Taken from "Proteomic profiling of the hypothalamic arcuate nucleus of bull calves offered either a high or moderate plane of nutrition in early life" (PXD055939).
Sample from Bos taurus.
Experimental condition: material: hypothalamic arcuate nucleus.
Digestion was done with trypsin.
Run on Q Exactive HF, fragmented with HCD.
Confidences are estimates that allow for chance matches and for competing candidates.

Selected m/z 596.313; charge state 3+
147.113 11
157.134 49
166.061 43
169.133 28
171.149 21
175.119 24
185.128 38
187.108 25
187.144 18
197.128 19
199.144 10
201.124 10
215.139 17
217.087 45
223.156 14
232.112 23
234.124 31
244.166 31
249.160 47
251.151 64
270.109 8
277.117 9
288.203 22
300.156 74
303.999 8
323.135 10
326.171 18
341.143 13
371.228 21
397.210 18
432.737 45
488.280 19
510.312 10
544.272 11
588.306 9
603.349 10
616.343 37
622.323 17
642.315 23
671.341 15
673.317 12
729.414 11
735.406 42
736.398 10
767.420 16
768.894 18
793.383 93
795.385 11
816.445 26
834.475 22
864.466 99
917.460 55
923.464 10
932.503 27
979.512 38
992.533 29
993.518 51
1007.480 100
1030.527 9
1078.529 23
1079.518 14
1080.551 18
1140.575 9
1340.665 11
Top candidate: IHPVEAFEPGAEHVVR
Chance of being right: 99%
Molecular formula: C81H123N23O23
Theoretical neutral mass: 1785.9162 Da
Explained intensity: 30%
Bond coverage: 8 of 15
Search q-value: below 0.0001
Protein match: Neural cell adhesion molecule L1-like protein (CHL1, A0A3Q1NDP4)
Species: Bos taurus
Measured neutral mass: 1785.917 Da
Order not shown by the fragments: I1-H2, P3-V4, E5-A6, G10-E12, H13-V15
Interpreted peaks: 175.119: y1; 223.156: a2; 251.151: b2; 300.156: int(VEA); 326.171: int(PVE); 397.210: int(PVEA); 432.737: y8²⁺; 510.312: y4; 622.323: y5-NH3; 673.317: int(PVEAFE); 767.420: y7; 768.894: y14²⁺; 864.466: y8; 923.464: b8; 993.518: y9; 1140.575: y10; 1340.665: y12